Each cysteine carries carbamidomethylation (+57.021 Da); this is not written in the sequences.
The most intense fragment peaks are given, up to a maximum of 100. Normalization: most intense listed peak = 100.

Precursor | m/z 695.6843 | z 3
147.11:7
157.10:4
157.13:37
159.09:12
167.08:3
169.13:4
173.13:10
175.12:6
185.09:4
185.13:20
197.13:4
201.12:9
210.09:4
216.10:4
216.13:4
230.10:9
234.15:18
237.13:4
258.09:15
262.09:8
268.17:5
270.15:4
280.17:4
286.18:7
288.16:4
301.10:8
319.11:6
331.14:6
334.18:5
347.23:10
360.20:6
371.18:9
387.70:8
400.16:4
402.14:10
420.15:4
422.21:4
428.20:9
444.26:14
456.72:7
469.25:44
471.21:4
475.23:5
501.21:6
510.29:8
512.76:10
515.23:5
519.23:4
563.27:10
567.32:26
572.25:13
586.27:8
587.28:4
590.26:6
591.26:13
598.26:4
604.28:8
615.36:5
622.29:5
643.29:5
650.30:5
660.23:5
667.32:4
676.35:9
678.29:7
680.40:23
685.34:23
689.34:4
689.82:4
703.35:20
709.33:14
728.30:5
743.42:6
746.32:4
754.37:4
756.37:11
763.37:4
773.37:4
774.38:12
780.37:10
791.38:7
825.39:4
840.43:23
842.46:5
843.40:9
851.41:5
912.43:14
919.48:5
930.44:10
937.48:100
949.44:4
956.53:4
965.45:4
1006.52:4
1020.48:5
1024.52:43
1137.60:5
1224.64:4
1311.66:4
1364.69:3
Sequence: AITCGTVASSLSPCLGYLSK (near certain, 99%)
Modifications: only the fixed ones; Theoretical neutral mass: 2084.0282 Da; Intensity explained: 66%; Backbone bonds with an ion: 16 of 19; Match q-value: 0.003; Cleavage: one end was not made by the enzyme; Residues the ladder does not order: A1-I2, C4-T6
Annotated peaks: [(937.48, "y8"), (469.25, "y8^2"), (1024.52, "y9"), (157.13, "a2"), (567.32, "y5"), (680.40, "y6"), (840.43, "y7"), (685.34, "b7-H2O"), (703.35, "b7"), (185.13, "b2"), (234.15, "y2"), (258.09, "int(PC)"), (591.26, "int(PCLGY)"), (774.38, "b8"), (756.37, "b8-H2O"), (930.44, "b10-H2O"), (512.76, "y9^2"), (173.13, "int(TV-CO)"), (347.23, "y3"), (230.10, "int(PC-CO)"), (371.18, "int(PCL)"), (201.12, "int(TV)"), (428.20, "b4-H2O"), (586.27, "b6-H2O"), (262.09, "int(TC)"), (510.29, "y4"), (604.28, "b6"), (301.10, "int(TCG-H2O)"), (286.18, "b3"), (147.11, "y1"), (319.11, "int(TCG)"), (331.14, "int(CLG)"), (268.17, "b3-H2O"), (1137.60, "y10"), (334.18, "int(LGY)"), (919.48, "y8-H2O"), (157.10, "int(SP-CO)"), (185.09, "int(SP)"), (216.13, "y2-H2O"), (270.15, "int(SSL-H2O)"), (1311.66, "y12"), (420.15, "int(TCGT)"), (288.16, "int(SSL)"), (1224.64, "y11"), (167.08, "int(SP-H2O)"), (1364.69, "y13-H2O")]

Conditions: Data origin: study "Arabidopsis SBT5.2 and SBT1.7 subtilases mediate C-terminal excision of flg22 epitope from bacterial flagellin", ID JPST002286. The study sought Arabidopsis apoplastic proteases that cleave bacterial flagellin at the C-terminus of the flg22 epitope. Proteins secreted into submerged culture medium were separated by native two-dimensional electrophoresis, active gel pieces were found with a fluorescence-quenching substrate and identified by in-gel digestion proteomics. Flagellin digests made with medium from wild-type and subtilase mutant plants were compared, and the leaf apoplast proteome was compared with the submerged culture medium proteome. Conditions of this sample: organism: Arabidopsis thaliana; strain: Columbia; material: submerged culture medium; genotype: wild type; medium: B5 liquid medium with 1% sucrose; extract: Lys-C/trypsin digest. Peptides were generated by digestion with trypsin. Acquisition details: instrument Q Exactive, fragmentation HCD.